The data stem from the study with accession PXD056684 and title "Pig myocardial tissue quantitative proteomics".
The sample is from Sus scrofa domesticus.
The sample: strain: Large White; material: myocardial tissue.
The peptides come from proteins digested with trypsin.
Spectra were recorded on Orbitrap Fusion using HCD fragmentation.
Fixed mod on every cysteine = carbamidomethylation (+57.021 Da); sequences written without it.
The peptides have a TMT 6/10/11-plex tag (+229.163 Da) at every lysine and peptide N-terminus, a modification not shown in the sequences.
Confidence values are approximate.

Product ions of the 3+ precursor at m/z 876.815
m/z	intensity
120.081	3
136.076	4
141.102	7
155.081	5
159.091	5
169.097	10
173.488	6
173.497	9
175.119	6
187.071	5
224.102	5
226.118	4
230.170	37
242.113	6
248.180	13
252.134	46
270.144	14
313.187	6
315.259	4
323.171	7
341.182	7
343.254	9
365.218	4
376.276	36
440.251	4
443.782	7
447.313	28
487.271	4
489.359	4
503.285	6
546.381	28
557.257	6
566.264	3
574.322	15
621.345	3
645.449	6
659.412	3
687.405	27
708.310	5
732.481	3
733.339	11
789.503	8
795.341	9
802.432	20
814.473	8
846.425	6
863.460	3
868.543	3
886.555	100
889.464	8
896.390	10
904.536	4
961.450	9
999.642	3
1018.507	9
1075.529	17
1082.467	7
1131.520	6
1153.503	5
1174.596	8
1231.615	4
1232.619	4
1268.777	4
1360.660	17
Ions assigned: {"y1 +K": 376.276, "y2 +A": 447.313, "y3 +V": 546.381, "y4 +V": 645.449, "y5 +S": 732.481, "y6 +G": 789.503, "y7 +P": 886.555, "y7^2": 443.782, "y8 +I": 999.642, "y11 +PAT": 1268.777, "b1 +I": 343.254, "b2 +C": 503.285, "b3 +A": 574.322, "b4 +I": 687.405, "b5 +N[Deamidated]": 802.432, "b6 +S": 889.464, "b7 +E": 1018.507, "b8 +G": 1075.529, "b9 +V": 1174.596, "b10 +G": 1231.615, "b11 +E": 1360.660, "y7-H2O": 868.543, "a1": 315.259, "a4": 659.412, "PA-CO internal": 141.102, "PG internal": 155.081, "PA internal": 169.097, "EG internal": 187.071, "PGS-H2O internal": 224.102, "PGS internal": 242.113, "PAT-H2O internal": 252.134, "PAT internal": 270.144, "PGSV internal": 341.182, "PGSVV internal": 440.251, "cleaved tag": 230.170, "b10 13C": 1232.619}
Top candidate: ICAIN[Deamidated]SEGVGEPATIPGSVVAK - 0.99
Formula: C109[13C]8H196N26[15N]2O37S
Monoisotopic mass: 2627.4246 Da
Intensity explained: 75%